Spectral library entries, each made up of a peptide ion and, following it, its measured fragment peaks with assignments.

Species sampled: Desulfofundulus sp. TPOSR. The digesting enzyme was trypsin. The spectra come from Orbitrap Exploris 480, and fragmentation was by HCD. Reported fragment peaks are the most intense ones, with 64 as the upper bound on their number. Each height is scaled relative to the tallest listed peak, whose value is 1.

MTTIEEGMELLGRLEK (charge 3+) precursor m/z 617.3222
104.053 [0.87] = imm M
113.026 [0.08]
114.872 [0.08]
129.103 [0.14] = y1-H2O
130.087 [0.10] = y1-NH3
146.798 [0.08]
147.114 [0.16] = y1
160.080 [0.77]
185.094 [0.16] = TT-H2O internal
187.145 [0.55] = TI-CO internal
203.104 [0.09] = TT internal
205.102 [0.65] = a2
215.086 [0.25] = b2-H2O
215.141 [0.29] = TI internal
233.097 [0.36] = b2
243.136 [0.15] = IE internal
259.095 [0.09] = EE internal
316.133 [0.26] = b3-H2O
353.149 [0.11]
389.242 [0.11] = y3
544.801 [0.12]
553.290 [0.13]
561.634 [0.23]
573.326 [0.31] = y10(2+)
602.362 [0.41] = y5
637.846 [0.28] = y11(2+)
693.362 [0.29] = y12-H2O(2+)
702.367 [1.00] = y12(2+)
715.452 [0.51] = y6
758.915 [0.69] = y13(2+)
759.406 [0.41]
809.434 [0.91] = y14(2+)
828.532 [0.46] = y7
841.948 [0.10]
851.450 [0.10] = y15-NH3(2+)
859.958 [0.74] = y15(2+)
957.581 [0.35] = y8
999.544 [0.10]
1007.083 [0.09]
1021.989 [0.09]
1088.620 [0.16] = y9
1128.565 [0.15]
1145.643 [0.41] = y10
1274.659 [0.20]
1403.740 [0.30] = y12
How sure: very high